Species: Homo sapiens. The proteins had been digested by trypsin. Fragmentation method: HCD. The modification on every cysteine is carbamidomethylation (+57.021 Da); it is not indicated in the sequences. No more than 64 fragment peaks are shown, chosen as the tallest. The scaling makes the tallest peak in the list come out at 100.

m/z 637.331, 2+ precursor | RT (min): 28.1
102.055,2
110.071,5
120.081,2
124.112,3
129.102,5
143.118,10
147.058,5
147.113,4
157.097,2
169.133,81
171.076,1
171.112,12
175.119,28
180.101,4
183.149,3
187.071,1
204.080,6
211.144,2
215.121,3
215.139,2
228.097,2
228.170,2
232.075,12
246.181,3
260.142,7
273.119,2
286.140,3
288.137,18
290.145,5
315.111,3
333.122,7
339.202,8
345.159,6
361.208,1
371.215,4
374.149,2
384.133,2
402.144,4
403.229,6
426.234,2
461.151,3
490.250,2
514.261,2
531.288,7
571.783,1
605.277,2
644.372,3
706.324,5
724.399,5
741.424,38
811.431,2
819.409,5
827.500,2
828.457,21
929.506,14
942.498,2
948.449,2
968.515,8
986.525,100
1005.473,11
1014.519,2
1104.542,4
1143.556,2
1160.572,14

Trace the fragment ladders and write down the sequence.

Precursor record: m/z 637.331 | charge 2+ | neutral mass 1272.647 Da.

We read the y series from the C-terminus, starting from water plus a proton (19.018):
y1 175.119: +156.101 = R
y2 290.145: +115.026 = D
y3 403.229: +113.084 = L/I
y4 531.288: +128.059 = Q
y5 644.372: +113.084 = L/I
y6 741.424: +97.052 = P
y7 828.457: +87.033 = S
y8 929.506: +101.049 = T
y9 986.525: +57.019 = G
Difference between MH+ and the last y ion: 287.13 = a mass that would fit M + R, or T + W

b ions: N-terminus first, starting mass one proton (1.007):
b? 157.097: +156.090 = a mass that would fit R, or G + V
b? 288.137: +131.040 = M
b? 345.159: +57.022 = G

Sequence with mass gaps: [156.090]MGTSPLQLDR. Any L could be I.

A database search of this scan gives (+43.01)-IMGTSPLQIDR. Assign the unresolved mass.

Gap 156.090 -> (+43.01)-I (156.090)
Total: 1272.650 Da calculated, 1272.647 Da from the precursor.

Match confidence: 99%
Peak assignments:
- a(1), 129.10
- b(1), 157.10
- y(1), 175.12
- int PL-CO, 183.15
- int PL, 211.14
- a(2), 260.14
- y(2)-NH3, 273.12
- int TSP, 286.14
- b(2), 288.14
- y(2), 290.15
- int PLQ, 339.20
- b(3), 345.16
- y(6) 2+, 371.22
- y(3), 403.23
- int SPLQ, 426.23
- y(4)-NH3, 514.26
- y(4), 531.29
- y(5), 644.37
- y(6)-NH3, 724.40
- y(6), 741.42
- y(7)-NH3, 811.43
- y(7), 828.46
- y(8), 929.51
- y(9)-H2O, 968.52
- y(9), 986.53